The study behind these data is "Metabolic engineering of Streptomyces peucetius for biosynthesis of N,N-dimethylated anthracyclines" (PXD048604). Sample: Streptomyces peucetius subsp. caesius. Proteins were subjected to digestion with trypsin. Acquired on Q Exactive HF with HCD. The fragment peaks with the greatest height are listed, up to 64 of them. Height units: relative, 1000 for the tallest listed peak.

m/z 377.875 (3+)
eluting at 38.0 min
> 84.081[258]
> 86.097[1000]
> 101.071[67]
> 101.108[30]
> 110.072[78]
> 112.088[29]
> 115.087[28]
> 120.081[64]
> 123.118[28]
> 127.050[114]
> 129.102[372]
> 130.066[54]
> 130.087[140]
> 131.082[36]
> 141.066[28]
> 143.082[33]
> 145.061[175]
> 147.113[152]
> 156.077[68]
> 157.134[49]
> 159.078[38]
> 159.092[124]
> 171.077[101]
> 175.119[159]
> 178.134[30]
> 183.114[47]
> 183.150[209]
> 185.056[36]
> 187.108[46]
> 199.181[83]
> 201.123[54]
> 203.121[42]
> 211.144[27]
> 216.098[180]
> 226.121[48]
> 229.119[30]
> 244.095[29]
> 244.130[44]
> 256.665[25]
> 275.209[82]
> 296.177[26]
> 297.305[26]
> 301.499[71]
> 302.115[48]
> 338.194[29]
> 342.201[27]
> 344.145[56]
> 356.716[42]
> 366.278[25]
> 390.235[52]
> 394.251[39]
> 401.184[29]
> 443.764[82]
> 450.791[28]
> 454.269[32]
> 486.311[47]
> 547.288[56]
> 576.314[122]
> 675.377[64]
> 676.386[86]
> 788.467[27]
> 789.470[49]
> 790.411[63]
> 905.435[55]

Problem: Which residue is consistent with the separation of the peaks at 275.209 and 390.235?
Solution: With a residue mass of 115.027, aspartate (D) matches the gap of 115.026.

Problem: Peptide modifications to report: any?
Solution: Nope.

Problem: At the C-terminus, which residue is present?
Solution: Lysine, i.e. K.

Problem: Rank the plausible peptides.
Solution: ILDDVWDKK (confident)

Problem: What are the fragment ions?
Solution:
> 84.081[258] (imm(K-NH3))
> 86.097[1000] (imm(L/I))
> 101.071[67] (unassigned)
> 101.108[30] (imm(K))
> 110.072[78] (unassigned)
> 112.088[29] (unassigned)
> 115.087[28] (unassigned)
> 120.081[64] (unassigned)
> 123.118[28] (unassigned)
> 127.050[114] (unassigned)
> 129.102[372] (y(1)-H2O+)
> 130.066[54] (unassigned)
> 130.087[140] (y(1)-NH3+)
> 131.082[36] (unassigned)
> 141.066[28] (unassigned)
> 143.082[33] (unassigned)
> 145.061[175] (unassigned)
> 147.113[152] (y(1)+)
> 156.077[68] (unassigned)
> 157.134[49] (unassigned)
> 159.078[38] (unassigned)
> 159.092[124] (imm(W))
> 171.077[101] (unassigned)
> 175.119[159] (unassigned)
> 178.134[30] (unassigned)
> 183.114[47] (unassigned)
> 183.150[209] (unassigned)
> 185.056[36] (unassigned)
> 187.108[46] (y(3)-NH3++)
> 199.181[83] (a(2)+)
> 201.123[54] (unassigned)
> 203.121[42] (unassigned)
> 211.144[27] (unassigned)
> 216.098[180] (unassigned)
> 226.121[48] (unassigned)
> 229.119[30] (unassigned)
> 244.095[29] (unassigned)
> 244.130[44] (unassigned)
> 256.665[25] (unassigned)
> 275.209[82] (y(2)+)
> 296.177[26] (unassigned)
> 297.305[26] (unassigned)
> 301.499[71] (unassigned)
> 302.115[48] (unassigned)
> 338.194[29] (y(5)++)
> 342.201[27] (b(3)+)
> 344.145[56] (internal LDD)
> 356.716[42] (unassigned)
> 366.278[25] (unassigned)
> 390.235[52] (y(3)+)
> 394.251[39] (unassigned)
> 401.184[29] (internal DVW)
> 443.764[82] (unassigned)
> 450.791[28] (unassigned)
> 454.269[32] (unassigned)
> 486.311[47] (unassigned)
> 547.288[56] (unassigned)
> 576.314[122] (y(4)+)
> 675.377[64] (y(5)+)
> 676.386[86] (unassigned)
> 788.467[27] (unassigned)
> 789.470[49] (unassigned)
> 790.411[63] (y(6)+)
> 905.435[55] (y(7)+)